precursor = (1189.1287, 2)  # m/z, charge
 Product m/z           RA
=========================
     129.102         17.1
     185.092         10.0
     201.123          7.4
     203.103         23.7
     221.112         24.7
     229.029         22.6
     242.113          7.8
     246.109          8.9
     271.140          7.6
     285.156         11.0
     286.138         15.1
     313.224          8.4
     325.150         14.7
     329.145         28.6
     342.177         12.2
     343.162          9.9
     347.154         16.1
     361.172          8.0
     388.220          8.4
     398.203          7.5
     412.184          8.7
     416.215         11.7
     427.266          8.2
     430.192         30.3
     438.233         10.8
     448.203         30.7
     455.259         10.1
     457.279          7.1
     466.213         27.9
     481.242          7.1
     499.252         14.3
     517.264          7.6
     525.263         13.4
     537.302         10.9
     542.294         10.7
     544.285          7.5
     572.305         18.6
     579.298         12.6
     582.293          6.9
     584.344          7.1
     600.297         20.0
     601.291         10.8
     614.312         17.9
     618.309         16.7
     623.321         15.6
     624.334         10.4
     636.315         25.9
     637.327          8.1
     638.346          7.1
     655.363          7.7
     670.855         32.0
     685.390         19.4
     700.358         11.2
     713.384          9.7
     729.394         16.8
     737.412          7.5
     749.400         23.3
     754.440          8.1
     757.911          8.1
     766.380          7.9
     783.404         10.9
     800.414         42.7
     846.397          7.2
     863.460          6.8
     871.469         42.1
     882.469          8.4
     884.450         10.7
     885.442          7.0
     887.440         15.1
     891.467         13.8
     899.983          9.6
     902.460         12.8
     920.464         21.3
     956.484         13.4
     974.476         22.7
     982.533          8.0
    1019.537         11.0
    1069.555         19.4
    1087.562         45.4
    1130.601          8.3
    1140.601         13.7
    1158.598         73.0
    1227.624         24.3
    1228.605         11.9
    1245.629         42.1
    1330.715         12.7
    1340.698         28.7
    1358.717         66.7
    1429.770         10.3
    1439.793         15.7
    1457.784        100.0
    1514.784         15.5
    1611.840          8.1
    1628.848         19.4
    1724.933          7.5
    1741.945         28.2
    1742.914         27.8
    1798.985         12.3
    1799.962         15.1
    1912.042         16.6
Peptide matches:
1. KALGSDLDSSLASLVGNLGISGTTT | 0.99
Molecular formula: C100H173N27O39; Theoretical neutral mass: 2376.2384 Da; Precursor mass error: +1.9 ppm; Explained intensity: 69%; Backbone bonds with an ion: 18 of 24; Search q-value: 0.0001
Annotation: 201.123 is int SL; 203.103 is y2-H2O; 221.112 is y2; 246.109 is int SGT; 271.140 is int VGN; 285.156 is int GNL; 313.224 is b3; 342.177 is int GNLG; 347.154 is int SGTT; 361.172 is y4-H2O; 448.203 is y5-H2O; 457.279 is b5; 466.213 is y5; 572.305 is b6; 579.298 is y6; 614.312 is b13-H2O 2+; 618.309 is y7-H2O; 623.321 is b13 2+; 636.315 is y7; 670.855 is b14-H2O 2+; 685.390 is b7; 729.394 is b15 2+; 749.400 is y8; 757.911 is b16 2+; 800.414 is b8; 863.460 is y9; 871.469 is b18 2+; 887.440 is b9; 891.467 is b19-NH3 2+; 899.983 is b19 2+; 902.460 is y10-H2O; 920.464 is y10; 956.484 is b10-H2O; 974.476 is b10; 1019.537 is y11; 1069.555 is b11-H2O; 1087.562 is b11; 1130.601 is a12; 1140.601 is b12-H2O; 1158.598 is b12; 1227.624 is b13-H2O; 1228.605 is b13-NH3; 1245.629 is b13; 1330.715 is a14; 1340.698 is b14-H2O; 1358.717 is b14; 1439.793 is b15-H2O; 1457.784 is b15; 1514.784 is b16; 1611.840 is b17-NH3; 1628.848 is b17; 1724.933 is b18-NH3; 1741.945 is b18; 1912.042 is b20

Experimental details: The origin of the sample is Homo sapiens. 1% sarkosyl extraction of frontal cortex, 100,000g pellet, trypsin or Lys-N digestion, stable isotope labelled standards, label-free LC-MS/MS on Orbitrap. The sample: material: frontal cortex; clinical group: Alzheimer's disease. Enzyme: Lys-N. Spectra were recorded on Orbitrap Eclipse using HCD fragmentation.